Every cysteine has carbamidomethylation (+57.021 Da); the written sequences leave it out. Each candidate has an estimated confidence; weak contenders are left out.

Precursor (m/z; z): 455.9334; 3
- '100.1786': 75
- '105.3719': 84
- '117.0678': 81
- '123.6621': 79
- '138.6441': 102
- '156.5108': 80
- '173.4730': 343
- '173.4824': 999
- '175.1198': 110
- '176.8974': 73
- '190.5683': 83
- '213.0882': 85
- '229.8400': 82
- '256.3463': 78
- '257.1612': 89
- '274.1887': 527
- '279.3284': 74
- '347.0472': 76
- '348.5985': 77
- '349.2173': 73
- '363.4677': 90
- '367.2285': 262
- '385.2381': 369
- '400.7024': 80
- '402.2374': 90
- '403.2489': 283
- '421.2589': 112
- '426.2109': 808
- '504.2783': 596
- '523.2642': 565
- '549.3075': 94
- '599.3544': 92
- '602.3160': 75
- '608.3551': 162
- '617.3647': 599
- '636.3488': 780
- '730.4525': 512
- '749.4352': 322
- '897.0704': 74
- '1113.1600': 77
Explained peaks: y1 +R = 175.1198, y2 +V = 274.1887, y4 +TE = 504.2783, y5 +L = 617.3647, y6 +L = 730.4525, b4 = 426.2109, b5 +P = 523.2642, b6 +L = 636.3488, b7 +L = 749.4352, y2-NH3 = 257.1612, y5-H2O = 599.3544, a6 = 608.3551, internal-PD = 213.0882
Plausible peptides:
- GRPDPLLLTEVR [0.99]
Molecular formula: C60H104N18O18 | Calculated monoisotopic mass: 1364.7776 Da | Share of listed intensity explained: 56% | Backbone bonds with an ion: 7 of 11 | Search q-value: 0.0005 | Protein: Oxidoreductase, FAD/iron-sulfur cluster-binding domain protein (DVU_3071, Q726N5) | Protein positions: 773-784 | Measured neutral mass: 1364.778 Da | Order not shown by the fragments: G1-D4, T9-E10

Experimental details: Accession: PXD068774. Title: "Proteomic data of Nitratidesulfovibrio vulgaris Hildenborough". Species of origin: Nitratidesulfovibrio vulgaris str. Hildenborough. The sample: strain: Hildenborough DSM 644; material: whole cell pellet; treatment: no sulfamethoxazole; dose: 0 µM; medium: hydrogen, acetate, sulfate; time: day 31, late stationary phase; extract: tryptic digest of crude extract. Protease for the digest: trypsin. The peptide ions were fragmented by HCD; the mass spectrometer was Orbitrap Fusion.